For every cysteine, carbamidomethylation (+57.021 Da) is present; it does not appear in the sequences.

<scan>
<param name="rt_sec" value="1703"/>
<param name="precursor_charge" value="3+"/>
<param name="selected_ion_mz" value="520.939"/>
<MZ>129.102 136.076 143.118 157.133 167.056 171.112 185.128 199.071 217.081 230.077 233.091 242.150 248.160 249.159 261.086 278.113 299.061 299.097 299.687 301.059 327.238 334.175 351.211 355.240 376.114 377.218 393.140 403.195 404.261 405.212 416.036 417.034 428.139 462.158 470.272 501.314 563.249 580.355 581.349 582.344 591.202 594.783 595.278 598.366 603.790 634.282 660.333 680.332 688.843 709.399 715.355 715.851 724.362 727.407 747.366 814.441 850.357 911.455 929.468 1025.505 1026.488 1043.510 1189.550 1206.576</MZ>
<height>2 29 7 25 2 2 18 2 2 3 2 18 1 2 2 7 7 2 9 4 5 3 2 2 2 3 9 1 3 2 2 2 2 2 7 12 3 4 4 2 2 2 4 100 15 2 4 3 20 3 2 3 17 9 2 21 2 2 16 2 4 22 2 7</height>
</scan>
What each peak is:
y(2) +KT	248.16
y(3) +R	404.26
y(4) +P	501.31
y(5) +P	598.37
y(5)^2	299.69
y(6) +E	727.41
y(7) +S	814.44
y(8) +D	929.47
y(9) +N	1043.51
y(10) +Y	1206.58
y(10)^2	603.79
y(11)^2 +L	660.33
y(12)^2 +G	688.84
y(13)^2 +A	724.36
b(2) +IA	185.13
b(3) +G	242.15
b(7)	747.37
y(5)-H2O	580.36
y(6)-H2O	709.40
y(8)-H2O	911.46
y(9)-H2O	1025.51
y(9)-NH3	1026.49
y(10)-NH3	1189.55
y(10)-H2O^2	594.78
y(10)-NH3^2	595.28
y(12)-NH3^2	680.33
y(13)-H2O^2	715.36
y(13)-NH3^2	715.85
a(2)	157.13
int. GL-CO	143.12
int. GL	171.11
int. SE-H2O	199.07
int. SE	217.08
int. ND	230.08
int. YN	278.11
int. GLY	334.18
int. PPR	351.21
int. YND	393.14
int. AGLY	405.21
Imm-Y	136.08
Leading candidate: IAGLYNDSEPPRKT
P(correct): 99%
Lower-ranked matches: nothing close
Chemical formula: C68H109N19O23
Explained intensity: 87%
Bond coverage: 12 of 13
From protein: SAGA-associated factor 29 (SGF29, Q96ES7)
Protein positions: 100-113

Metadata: Biological source: Homo sapiens. Fragmentation was done with HCD.